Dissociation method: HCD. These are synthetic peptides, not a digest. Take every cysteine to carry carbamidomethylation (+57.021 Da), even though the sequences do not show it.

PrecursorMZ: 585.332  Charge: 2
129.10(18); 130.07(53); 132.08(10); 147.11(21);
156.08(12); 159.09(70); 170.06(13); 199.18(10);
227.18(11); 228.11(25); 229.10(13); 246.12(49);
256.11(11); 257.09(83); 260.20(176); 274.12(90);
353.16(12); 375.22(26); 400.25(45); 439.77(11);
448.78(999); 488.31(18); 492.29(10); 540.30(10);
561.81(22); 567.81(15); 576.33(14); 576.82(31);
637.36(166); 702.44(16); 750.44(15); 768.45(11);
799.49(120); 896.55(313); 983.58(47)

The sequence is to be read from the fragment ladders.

Precursor record: m/z 585.332 | charge 2+ | neutral mass 1168.649 Da.

Starting from water plus a proton (19.018), the y series reads from the C-terminus:
y1 147.11: +128.09 = K
y2 260.20: +113.09 = L/I
y3 375.22: +115.02 = D
y4 488.31: +113.09 = L/I
y6 702.44: +214.13 = perhaps L/I + T (order unknown)
y7 799.49: +97.05 = P
y8 896.55: +97.06 = P
y9 983.58: +87.03 = S
Last y ion to MH+: 186.08 = W

Partial sequence: WSPP<gap 214.13>LDLK. Mass does not tell L from I, so L stands for either.

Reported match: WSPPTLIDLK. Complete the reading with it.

Gap 214.13 -> TL (214.132)
Whole peptide: calculated 1168.649 Da, measured 1168.649.

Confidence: 0.99
Marked peaks:
129.10 → y1-H2O
147.11 → y1
159.09 → W immonium
199.18 → internal LI-CO
227.18 → internal LI
246.12 → a2
256.11 → b2-H2O
260.20 → y2
274.12 → b2
353.16 → b3-H2O
375.22 → y3
400.25 → y7²⁺
439.77 → y8-H2O²⁺
448.78 → y8²⁺
488.31 → y4
492.29 → y9²⁺
540.30 → internal PTLID
576.33 → parent-H2O²⁺
576.82 → parent-NH3²⁺
637.36 → internal PPTLID
702.44 → y6
799.49 → y7
896.55 → y8
983.58 → y9